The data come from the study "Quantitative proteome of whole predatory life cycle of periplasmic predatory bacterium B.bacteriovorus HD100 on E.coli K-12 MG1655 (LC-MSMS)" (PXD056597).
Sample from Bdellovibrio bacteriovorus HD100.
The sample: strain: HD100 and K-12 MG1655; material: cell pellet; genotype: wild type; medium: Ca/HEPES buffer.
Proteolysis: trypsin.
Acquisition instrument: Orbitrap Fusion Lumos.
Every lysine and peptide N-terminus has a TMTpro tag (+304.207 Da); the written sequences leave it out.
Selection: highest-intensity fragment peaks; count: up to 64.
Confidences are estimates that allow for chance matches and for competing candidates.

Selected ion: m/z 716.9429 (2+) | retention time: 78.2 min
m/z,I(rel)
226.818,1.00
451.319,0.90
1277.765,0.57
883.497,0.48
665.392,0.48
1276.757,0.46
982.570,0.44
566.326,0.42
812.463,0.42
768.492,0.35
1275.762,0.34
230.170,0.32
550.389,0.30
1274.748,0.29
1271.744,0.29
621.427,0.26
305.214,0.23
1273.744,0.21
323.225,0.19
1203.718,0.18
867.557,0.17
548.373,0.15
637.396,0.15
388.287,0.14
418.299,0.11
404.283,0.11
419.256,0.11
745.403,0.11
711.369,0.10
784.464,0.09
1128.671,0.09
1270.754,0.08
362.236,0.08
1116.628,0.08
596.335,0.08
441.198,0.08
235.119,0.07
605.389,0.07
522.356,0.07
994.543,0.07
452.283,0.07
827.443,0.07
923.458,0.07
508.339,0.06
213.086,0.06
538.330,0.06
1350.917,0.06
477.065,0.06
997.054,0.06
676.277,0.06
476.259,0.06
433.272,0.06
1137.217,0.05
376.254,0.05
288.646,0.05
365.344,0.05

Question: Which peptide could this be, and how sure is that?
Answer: GGFVFAVK 0.99

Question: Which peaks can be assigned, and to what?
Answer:
| m/z | ion |
|---|---|
| 451.319 | y1 |
| 883.497 | b6 |
| 665.392 | b4 |
| 982.570 | b7 |
| 566.326 | b3 |
| 812.463 | b5 |
| 768.492 | y4 |
| 550.389 | y2 |
| 621.427 | y3 |
| 305.214 | cleaved tag |
| 867.557 | y5 |
| 637.396 | a4 |
| 419.256 | b2 |
| 784.464 | a5 |
| 362.236 | b1 |
| 538.330 | a3 |

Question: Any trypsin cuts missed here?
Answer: There are none.

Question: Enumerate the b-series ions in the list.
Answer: b1, b2, b3, b4, b5, b6 and b7.

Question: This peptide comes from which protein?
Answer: Putative collagenase (Bd0923, Q6MPD3), residues 350 to 357.

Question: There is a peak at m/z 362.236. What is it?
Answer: It is b1 at m/z 362.236: the first residue (G), charge 1+.